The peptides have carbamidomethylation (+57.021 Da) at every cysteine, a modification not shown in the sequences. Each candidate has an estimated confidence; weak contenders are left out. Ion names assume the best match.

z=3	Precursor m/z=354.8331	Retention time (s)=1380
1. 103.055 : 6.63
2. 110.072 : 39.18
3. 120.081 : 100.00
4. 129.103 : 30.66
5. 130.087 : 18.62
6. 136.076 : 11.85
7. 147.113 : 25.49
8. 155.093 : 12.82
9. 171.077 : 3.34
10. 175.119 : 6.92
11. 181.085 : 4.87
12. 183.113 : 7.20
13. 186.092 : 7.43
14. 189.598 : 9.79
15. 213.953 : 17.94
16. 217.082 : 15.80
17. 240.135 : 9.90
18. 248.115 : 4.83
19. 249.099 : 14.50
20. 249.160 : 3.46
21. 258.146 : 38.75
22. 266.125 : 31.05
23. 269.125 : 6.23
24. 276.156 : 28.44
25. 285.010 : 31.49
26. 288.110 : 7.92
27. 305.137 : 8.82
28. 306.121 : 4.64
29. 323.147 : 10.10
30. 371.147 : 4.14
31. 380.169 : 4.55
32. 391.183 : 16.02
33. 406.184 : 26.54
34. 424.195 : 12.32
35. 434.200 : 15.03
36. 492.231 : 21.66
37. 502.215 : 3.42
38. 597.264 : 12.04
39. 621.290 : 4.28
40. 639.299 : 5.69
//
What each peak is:
y1 +K	147.113
y2 +E	276.156
y3 +D	391.183
y4 +T	492.231
y5 +F	639.299
b2 +HQ	266.125
b3 +G	323.147
b4 +T	424.195
y1-H2O	129.103
y1-NH3	130.087
y2-H2O	258.146
y5-H2O	621.290
b2-H2O	248.115
b2-NH3	249.099
b3-H2O	305.137
b3-NH3	306.121
b4-H2O	406.184
internal TD	217.082
H immonium	110.072
F immonium	120.081
Peptide call: HQGTFTDEK 99%
PTMs: none
Chemical formula: C45H67N13O17
Calculated monoisotopic mass: 1061.4778 Da
Backbone bonds with an ion: 7 of 8
Species: Homo sapiens
Neutral mass: 1061.477 Da

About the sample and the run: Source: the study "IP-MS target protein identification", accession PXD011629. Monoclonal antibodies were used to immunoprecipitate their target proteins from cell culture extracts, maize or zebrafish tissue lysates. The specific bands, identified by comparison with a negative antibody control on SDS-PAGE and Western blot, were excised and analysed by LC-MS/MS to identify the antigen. Protease: trypsin. Tandem mass spectra were obtained by HCD.